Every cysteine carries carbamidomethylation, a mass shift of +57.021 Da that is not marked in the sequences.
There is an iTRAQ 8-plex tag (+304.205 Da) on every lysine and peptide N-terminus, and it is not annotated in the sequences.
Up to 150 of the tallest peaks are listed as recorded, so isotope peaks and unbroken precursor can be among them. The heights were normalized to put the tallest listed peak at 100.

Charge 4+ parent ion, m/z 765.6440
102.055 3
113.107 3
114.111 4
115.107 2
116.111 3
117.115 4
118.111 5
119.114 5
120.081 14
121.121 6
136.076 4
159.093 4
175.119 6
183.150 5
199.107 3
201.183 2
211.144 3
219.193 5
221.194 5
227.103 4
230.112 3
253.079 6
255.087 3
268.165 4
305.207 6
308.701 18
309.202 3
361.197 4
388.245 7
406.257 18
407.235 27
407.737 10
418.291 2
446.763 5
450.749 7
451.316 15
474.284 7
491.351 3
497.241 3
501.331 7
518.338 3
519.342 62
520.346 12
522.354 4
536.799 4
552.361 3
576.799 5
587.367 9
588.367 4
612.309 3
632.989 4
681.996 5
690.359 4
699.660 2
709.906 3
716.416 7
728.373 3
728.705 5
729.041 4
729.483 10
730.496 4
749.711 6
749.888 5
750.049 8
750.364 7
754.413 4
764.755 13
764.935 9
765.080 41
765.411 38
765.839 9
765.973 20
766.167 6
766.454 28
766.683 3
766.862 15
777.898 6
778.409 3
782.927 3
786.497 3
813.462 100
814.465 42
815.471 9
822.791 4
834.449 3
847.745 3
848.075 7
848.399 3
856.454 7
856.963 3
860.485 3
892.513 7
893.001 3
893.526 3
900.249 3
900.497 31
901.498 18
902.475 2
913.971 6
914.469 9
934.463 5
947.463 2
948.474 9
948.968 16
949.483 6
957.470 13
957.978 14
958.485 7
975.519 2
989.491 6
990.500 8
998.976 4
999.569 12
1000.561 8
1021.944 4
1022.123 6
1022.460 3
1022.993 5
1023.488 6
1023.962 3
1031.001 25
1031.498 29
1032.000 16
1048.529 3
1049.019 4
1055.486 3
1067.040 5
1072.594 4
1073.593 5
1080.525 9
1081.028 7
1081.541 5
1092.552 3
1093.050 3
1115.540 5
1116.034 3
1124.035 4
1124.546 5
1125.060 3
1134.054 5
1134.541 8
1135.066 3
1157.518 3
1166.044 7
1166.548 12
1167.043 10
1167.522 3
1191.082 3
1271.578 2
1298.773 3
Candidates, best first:
  TIPIGNDGILHEM(+15.99)DSM(+15.99)VSPELLWR | high, 99%
PTMs: oxidation on M13 and oxidation on M16 | Calculated monoisotopic mass: 3058.5410 Da | Matched intensity: 58% | Protein match: FAS1 domain-containing protein (PTTT1_LOCUS45445, A0A8J9TC90) | Residues: 173-196 | Species: Phaeodactylum tricornutum | Observed mass: 3058.547 Da | Order not shown by the fragments: P3-I4, N6-D7, H11-E12
Annotation:
175.119: y1
361.197: y2
474.284: y3
587.367: y4
716.416: y5
813.462: y6
407.235: y6++
900.497: y7
450.749: y7++
999.569: y8
1022.993: y17++
1166.044: y20++
847.745: y22+++
406.257: b1
519.342: b2
729.483: b4
786.497: b5
1072.594: b8
1298.773: b10
782.927: b12++
856.454: b13++
913.971: b14++
957.470: b15++
1031.001: b16++
1080.525: b17++
1124.035: b18++
1157.518: y20-NH3++
501.331: b2-H2O
709.906: b11-NH3++
948.474: b15-H2O++
948.968: b15-NH3++
1115.540: b18-NH3++
491.351: a2
183.150: int(IP-CO)
199.107: int(PE-CO)
211.144: int(IP)
227.103: int(PE)
268.165: int(PIG)
102.055: Imm-E
159.093: Imm-W
113.107: reporter ion
114.111: reporter ion
115.107: reporter ion
116.111: reporter ion
117.115: reporter ion
118.111: reporter ion
119.114: reporter ion
121.121: reporter ion
407.737: y6++ isotope
520.346: b2 isotope
588.367: y4 isotope
814.465: y6 isotope
815.471: y6 2nd isotope
848.075: y22+++ isotope
856.963: b13++ isotope
901.498: y7 isotope
914.469: b14++ isotope
957.978: b15++ isotope
958.485: b15++ 2nd isotope
1023.488: y17++ isotope
1031.498: b16++ isotope
1032.000: b16++ 2nd isotope
1073.593: b8 isotope
1081.028: b17++ isotope
1116.034: b18-NH3++ isotope
1124.546: b18++ isotope
1166.548: y20++ isotope
1167.043: y20++ 2nd isotope

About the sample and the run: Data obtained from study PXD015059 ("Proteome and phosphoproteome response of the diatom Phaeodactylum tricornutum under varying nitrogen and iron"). The biological source of the sample is Phaeodactylum tricornutum. Experimental condition: material: cells. Protease: trypsin. Acquisition instrument: LTQ Orbitrap Velos.